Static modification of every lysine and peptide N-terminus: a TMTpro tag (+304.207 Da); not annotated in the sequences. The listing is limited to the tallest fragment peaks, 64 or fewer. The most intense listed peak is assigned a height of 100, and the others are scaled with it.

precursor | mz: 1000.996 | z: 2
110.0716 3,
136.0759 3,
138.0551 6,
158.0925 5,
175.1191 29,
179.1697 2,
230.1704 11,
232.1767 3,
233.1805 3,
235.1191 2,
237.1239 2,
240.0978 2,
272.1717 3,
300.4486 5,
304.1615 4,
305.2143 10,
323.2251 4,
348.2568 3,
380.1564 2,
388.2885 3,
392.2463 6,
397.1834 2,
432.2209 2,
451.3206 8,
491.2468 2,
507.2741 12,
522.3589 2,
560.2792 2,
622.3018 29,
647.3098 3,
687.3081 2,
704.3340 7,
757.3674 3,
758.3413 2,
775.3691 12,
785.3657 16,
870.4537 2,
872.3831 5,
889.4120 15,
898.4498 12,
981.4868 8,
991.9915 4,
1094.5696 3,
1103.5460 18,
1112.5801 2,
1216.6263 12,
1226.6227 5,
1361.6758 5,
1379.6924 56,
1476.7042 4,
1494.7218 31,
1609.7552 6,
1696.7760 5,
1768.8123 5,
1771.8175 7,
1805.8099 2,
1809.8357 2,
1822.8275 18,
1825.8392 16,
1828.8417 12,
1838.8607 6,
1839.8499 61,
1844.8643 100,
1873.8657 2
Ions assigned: y12 = 1379.6924, y13 = 1494.7218, y1 = 175.1191, b3 = 622.3018, y10 = 1103.5460, b4 = 785.3657, y8 = 889.4120, b2 = 507.2741, y7 = 775.3691, b5 = 898.4498, y11 = 1216.6263, intact tag = 305.2143, b6-18 = 981.4868, y6 = 704.3340, b1 = 392.2463, y14 = 1609.7552, y12-18 = 1361.6758, y8-17 = 872.3831, y1-17 = 158.0925, b8 = 1226.6227, y13-18 = 1476.7042, precursor-18^2 = 991.9915, y2 = 304.1615, a4 = 757.3674, y5 = 647.3098, b7-18 = 1094.5696, Y immonium = 136.0759, y6-17 = 687.3081, y3 = 432.2209, a5 = 870.4537, y4 = 560.2792, b7 = 1112.5801, b14-17 = 1809.8357, y7-17 = 758.3413
Peptide call: SN[+0.9840]DYLTLNAGSQQER (99%)
Mods: deamidation on N2 | Calculated monoisotopic mass: 1999.9772 Da | Explained intensity: 53% | Order taken from the database: T6-L7

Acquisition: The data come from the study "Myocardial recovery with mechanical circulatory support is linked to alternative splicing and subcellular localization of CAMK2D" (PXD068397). Organism: Homo sapiens. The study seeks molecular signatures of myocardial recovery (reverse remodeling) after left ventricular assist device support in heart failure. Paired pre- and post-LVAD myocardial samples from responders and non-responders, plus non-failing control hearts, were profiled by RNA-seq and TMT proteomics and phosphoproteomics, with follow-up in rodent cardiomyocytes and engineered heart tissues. The proteins had been digested by trypsin. These spectra were measured on Q Exactive HF-X. Processing: isotope clusters collapsed and converted to charge 1; other peaks left as measured.